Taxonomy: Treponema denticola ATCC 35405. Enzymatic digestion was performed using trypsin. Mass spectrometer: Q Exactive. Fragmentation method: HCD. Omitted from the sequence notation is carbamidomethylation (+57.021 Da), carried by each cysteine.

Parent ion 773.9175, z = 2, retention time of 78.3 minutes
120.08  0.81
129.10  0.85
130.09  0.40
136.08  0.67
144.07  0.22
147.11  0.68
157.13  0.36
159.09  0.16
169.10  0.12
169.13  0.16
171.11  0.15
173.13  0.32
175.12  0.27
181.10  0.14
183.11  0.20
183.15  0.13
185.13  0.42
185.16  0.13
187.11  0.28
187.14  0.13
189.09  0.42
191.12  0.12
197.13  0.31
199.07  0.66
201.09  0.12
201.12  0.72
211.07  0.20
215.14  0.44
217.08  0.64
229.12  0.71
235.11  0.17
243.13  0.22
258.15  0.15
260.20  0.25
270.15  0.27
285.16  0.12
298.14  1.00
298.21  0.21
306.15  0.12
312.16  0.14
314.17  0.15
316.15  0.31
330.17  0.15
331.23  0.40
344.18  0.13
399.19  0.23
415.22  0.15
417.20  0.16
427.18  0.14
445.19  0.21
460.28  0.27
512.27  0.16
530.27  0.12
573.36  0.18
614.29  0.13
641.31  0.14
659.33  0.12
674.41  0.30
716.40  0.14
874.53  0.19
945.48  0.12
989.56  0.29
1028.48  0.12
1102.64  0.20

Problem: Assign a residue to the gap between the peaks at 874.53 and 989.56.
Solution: The distance between the peaks is 115.03, which fits the residue mass of aspartate (D), 115.03.

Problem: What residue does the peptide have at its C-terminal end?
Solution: It is lysine (K).

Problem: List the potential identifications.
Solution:
  DTVELDSLTLEALK | 99%

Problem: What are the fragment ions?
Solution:
  298.14 b3-H2O
  129.10 y1-H2O
  147.11 y1
  199.07 b2-H2O
  217.08 b2
  189.09 a2
  331.23 y3
  130.09 y1-NH3
  316.15 b3
  674.41 y6
  989.56 y9
  460.28 y4
  260.20 y2
  445.19 b4
  1102.64 y10
  874.53 y8
  573.36 y5
  417.20 a4
  330.17 int TVE
  415.22 int TLEA
  314.17 int LEA
  716.40 y13 2+
  312.16 int TVE-H2O
  427.18 b4-H2O
  344.18 int TLE

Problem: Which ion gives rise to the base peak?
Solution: mz=298.14; ion=b3-H2O; description=the first 3 residues (DTV), charge 1+ after loss of water

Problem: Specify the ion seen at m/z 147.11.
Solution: You are looking at y1 at m/z 147.11, which corresponds to the last residue (K), charge 1+.

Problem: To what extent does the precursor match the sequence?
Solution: Using the theoretical m/z of 773.9142, one obtains an error of +4.3 ppm.